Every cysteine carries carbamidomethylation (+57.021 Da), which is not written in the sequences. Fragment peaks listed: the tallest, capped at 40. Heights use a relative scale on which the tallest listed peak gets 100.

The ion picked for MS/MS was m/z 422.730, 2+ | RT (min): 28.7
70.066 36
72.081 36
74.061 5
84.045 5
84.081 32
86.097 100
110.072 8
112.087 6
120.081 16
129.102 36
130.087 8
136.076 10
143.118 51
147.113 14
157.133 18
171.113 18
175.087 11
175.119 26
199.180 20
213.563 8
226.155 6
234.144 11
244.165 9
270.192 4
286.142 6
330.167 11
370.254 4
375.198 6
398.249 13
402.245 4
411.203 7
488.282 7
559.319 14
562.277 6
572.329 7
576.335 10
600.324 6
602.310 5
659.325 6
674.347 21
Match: AVDALAER
Estimated confidence: 98%
Competing matches: none found
Mods: none
Elemental formula: C35H61N11O13
Intensity explained: 47%
Protein's organism: Dreissena polymorpha
Precursor neutral mass: 843.445 Da
Peaks accounted for:
ion	m/z
immonium V	72.081
immonium E-H2O	84.045
immonium L/I	86.097
immonium R-NH3	112.087
a2	143.118
b2	171.113
y1	175.119
b3	286.142
y3	375.198
y4	488.282
y5	559.319
y6	674.347

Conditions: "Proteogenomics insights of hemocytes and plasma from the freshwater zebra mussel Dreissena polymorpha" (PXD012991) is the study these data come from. The sample was obtained from Dreissena polymorpha. Proteogenomic study of zebra mussel hemolymph combining RNA-seq-derived protein databases with shotgun proteomics to discover immune proteins in hemocytes and plasma. Four hemolymph-derived protein samples were analysed. The protease here was trypsin. Source instrument: Q Exactive.